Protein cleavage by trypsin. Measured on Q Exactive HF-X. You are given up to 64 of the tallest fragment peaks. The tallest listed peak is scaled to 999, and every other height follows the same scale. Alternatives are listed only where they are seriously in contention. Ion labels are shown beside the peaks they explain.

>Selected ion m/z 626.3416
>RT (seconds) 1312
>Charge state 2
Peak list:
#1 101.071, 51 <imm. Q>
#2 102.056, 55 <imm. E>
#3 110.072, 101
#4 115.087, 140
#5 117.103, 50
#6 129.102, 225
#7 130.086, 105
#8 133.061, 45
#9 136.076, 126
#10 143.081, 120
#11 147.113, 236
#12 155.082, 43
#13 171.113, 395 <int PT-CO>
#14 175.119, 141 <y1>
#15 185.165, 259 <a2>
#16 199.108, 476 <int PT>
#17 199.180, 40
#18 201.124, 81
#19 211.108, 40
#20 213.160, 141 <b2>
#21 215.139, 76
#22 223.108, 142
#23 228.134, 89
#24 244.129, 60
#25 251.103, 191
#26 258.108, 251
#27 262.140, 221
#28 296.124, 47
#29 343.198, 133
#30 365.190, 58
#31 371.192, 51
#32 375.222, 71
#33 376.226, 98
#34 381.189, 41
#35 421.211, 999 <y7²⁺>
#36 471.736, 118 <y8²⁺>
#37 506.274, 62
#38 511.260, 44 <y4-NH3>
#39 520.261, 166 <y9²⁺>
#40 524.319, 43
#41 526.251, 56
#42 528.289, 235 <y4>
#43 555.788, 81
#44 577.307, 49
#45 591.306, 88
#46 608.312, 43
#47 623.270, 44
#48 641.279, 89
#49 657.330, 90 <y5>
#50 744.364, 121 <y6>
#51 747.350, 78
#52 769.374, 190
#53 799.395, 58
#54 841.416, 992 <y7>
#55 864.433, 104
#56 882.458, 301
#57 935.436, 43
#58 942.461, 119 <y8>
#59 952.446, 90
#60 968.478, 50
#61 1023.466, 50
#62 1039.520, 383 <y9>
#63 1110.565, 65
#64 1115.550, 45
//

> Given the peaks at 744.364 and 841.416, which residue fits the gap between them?
gap=97.052; residue=proline (P); residue mass=97.053

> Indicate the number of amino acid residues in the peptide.
11 residues.

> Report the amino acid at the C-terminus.
R (arginine).

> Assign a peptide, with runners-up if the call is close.
1. VLPTPSEPQQR | confident, 99%
Probably mixed in: AADILKDESYK, 2+, precursor 626.82. Ions: 143.081 -> b2, 147.113 -> y1, 258.108 -> b3, 371.192 -> b4, 526.251 -> y4, 641.279 -> y5, 769.374 -> y6, 882.458 -> y7, 1110.565 -> y9